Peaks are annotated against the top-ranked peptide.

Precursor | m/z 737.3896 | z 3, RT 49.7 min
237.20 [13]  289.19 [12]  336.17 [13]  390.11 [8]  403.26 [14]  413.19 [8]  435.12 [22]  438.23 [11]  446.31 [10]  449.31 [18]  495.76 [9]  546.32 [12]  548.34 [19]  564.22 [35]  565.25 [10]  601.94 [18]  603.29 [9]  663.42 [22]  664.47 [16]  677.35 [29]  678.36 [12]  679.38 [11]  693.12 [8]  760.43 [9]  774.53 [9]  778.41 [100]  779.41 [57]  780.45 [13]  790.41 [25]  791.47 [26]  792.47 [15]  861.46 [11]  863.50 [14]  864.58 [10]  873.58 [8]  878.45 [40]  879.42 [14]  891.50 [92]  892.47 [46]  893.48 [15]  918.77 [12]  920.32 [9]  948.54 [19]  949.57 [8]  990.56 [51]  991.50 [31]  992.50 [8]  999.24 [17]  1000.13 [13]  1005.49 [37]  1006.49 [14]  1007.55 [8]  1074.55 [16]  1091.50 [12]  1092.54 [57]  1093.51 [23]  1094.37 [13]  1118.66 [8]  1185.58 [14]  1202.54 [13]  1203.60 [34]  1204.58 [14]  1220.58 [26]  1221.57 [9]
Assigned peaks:
778.41,b7
891.50,y7 or b8
1092.54,y10
779.41,b7 iso1
990.56,b9
1005.49,y9
564.22,y4
1203.60,y11-17
991.50,b9 iso1
677.35,y5
1220.58,y11
790.41,y6
1093.51,y10 iso1
663.42,b6
435.12,y3
948.54,y8
548.34,b5
601.94,y11-18^2
449.31,b4
1074.55,y10-18
1006.49,y9 iso1
1204.58,y11-17 iso1
863.50,a8
237.20,b2
1202.54,y11-18
336.17,b3
678.36,y5 iso1
446.31,b8^2 or y7^2
565.25,y4 iso1
1221.57,y11 iso1
495.76,b9^2
760.43,b7-18
774.53,y14^2
603.29,b11^2
949.57,y8 iso1
1118.66,b10
390.11,b7^2
ID: HVVIVDDLVQSGGTLIEC(+57.02)QK
How sure: high
Other possibilities: -
Elemental formula: C95H160N26O32S
Mass error: +2.6 ppm
Share of listed intensity explained: 70%
Bond coverage: 14 of 19
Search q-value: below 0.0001
Observed mass: 2209.147 Da
Residues the ladder does not order: H1-V2, L8-V9, G13-T14, C18-K20

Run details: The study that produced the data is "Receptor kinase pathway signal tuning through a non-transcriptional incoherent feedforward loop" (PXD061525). The specimen is from Arabidopsis thaliana. Anti-GFP immunoprecipitation of MAKR5-GFP, SDS-PAGE, in-gel trypsin digestion (5 lane slices for shotgun, or MAKR5 band for phospho analysis); nano-LC C18 on an Orbitrap Fusion, DDA top speed, HCD, ion-trap MS2. Digested with trypsin. The measurements were made on Orbitrap Fusion. MS2 resolution: low (0.5 m/z tolerance).